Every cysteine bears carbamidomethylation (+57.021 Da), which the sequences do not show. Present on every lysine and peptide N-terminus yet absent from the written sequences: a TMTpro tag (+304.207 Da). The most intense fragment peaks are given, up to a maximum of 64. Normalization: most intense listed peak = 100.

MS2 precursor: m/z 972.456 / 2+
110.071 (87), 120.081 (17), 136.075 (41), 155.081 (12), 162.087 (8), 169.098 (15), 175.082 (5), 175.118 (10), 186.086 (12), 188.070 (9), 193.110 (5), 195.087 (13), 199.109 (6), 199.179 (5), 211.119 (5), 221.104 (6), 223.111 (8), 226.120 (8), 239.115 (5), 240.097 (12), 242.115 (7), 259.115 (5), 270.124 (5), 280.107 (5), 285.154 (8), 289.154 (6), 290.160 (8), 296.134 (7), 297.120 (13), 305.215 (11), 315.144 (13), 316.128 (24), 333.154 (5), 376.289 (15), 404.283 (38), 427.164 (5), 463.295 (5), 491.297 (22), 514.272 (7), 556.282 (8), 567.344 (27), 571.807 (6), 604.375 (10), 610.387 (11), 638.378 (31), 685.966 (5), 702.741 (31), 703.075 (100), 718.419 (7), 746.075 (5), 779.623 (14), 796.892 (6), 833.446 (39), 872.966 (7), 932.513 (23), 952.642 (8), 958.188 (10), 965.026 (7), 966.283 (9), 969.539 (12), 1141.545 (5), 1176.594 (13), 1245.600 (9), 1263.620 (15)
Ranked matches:
#1 WINDVEDSYGQQW | high, 99%
Modifications: only the fixed ones
Matched intensity: 26%
Bonds covered: 8 of 12
Organism: Homo sapiens
Measured neutral mass: 1942.897 Da
Termini: one end was not made by the enzyme
Assignments:
110.071 87 ?
120.081 17 ?
136.075 41 imm Y
155.081 12 ?
162.087 8 ?
169.098 15 ?
175.082 5 ?
175.118 10 ?
186.086 12 ?
188.070 9 ?
193.110 5 ?
195.087 13 ?
199.109 6 ?
199.179 5 ?
211.119 5 ?
221.104 6 ?
223.111 8 ?
226.120 8 ?
239.115 5 ?
240.097 12 ?
242.115 7 ?
259.115 5 ?
270.124 5 ?
280.107 5 ?
285.154 8 ?
289.154 6 ?
290.160 8 ?
296.134 7 ?
297.120 13 ?
305.215 11 cleaved tag
315.144 13 y2-H2O+
316.128 24 y2-NH3+
333.154 5 y2+
376.289 15 ?
404.283 38 ?
427.164 5 ?
463.295 5 a1+
491.297 22 b1+
514.272 7 ?
556.282 8 ?
567.344 27 ?
571.807 6 ?
604.375 10 b2+
610.387 11 ?
638.378 31 ?
685.966 5 ?
702.741 31 ?
703.075 100 ?
718.419 7 b3+
746.075 5 ?
779.623 14 ?
796.892 6 ?
833.446 39 b4+
872.966 7 ?
932.513 23 b5+
952.642 8 ?
958.188 10 ?
965.026 7 ?
966.283 9 ?
969.539 12 ?
1141.545 5 ?
1176.594 13 b7+
1245.600 9 b8-H2O+
1263.620 15 b8+

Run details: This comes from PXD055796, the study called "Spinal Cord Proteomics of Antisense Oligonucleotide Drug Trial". Sample: Homo sapiens. Conditions of this sample: run type: fraction series; material: spinal cord tissue; extract: high-pH reversed-phase peptide fraction; fraction: 56. The digestion used trypsin. Mass spectrometer: Orbitrap Astral. Fragmentation method: HCD.